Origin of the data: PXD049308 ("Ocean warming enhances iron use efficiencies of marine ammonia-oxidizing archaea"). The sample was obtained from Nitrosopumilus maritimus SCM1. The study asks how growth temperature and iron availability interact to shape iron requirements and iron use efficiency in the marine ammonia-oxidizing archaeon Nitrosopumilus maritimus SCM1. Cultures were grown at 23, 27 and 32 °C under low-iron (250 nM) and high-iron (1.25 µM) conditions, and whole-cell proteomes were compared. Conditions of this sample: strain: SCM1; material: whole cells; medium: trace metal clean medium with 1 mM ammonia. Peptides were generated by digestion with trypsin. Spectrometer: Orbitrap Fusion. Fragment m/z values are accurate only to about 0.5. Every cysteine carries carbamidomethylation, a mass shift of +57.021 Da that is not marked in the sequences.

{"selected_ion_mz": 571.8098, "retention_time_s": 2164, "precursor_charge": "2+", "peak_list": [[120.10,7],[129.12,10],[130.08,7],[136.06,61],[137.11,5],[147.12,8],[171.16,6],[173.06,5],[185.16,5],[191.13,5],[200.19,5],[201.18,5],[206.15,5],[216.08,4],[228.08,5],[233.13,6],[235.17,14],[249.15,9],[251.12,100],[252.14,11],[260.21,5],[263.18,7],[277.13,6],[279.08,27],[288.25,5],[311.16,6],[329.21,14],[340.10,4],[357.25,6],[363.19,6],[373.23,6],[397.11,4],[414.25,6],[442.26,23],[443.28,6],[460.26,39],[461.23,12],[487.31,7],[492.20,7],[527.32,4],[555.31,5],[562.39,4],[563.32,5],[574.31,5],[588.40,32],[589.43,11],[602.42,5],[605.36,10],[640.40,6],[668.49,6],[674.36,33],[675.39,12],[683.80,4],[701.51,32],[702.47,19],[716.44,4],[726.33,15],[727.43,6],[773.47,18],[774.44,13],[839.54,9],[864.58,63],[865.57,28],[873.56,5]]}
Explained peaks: y1 +K (147.12) | y2 +I (260.21) | y3 +L (373.23) | y4 +N (487.31) | y5 +T (588.40) | y6 +I (701.51) | y7 +Y (864.58) | b2 +DY (279.08) | b3 +Y (442.26) | b4 +I (555.31) | y1-H2O (129.12) | a2 (251.12) | a3 (414.25) | a4 (527.32) | Imm-Y (136.06) | b3 isotope (443.28) | y5 isotope (589.43) | y6 isotope (702.47) | y7 isotope (865.57)
Assignment: DYYITNLIK, high
PTMs: none
Chemical formula: C54H83N11O16
Calculated mass: 1141.6019 Da
Precursor mass error: +2.7 ppm
Intensity explained: 54%
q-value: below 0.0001
Protein: ATP-dependent dethiobiotin synthetase BioD (bioD, A9A5K8)
Protein positions: 126-134
Organism: Nitrosopumilus maritimus
Measured neutral mass: 1141.605 Da
Residues whose order the peaks leave open: D1-Y2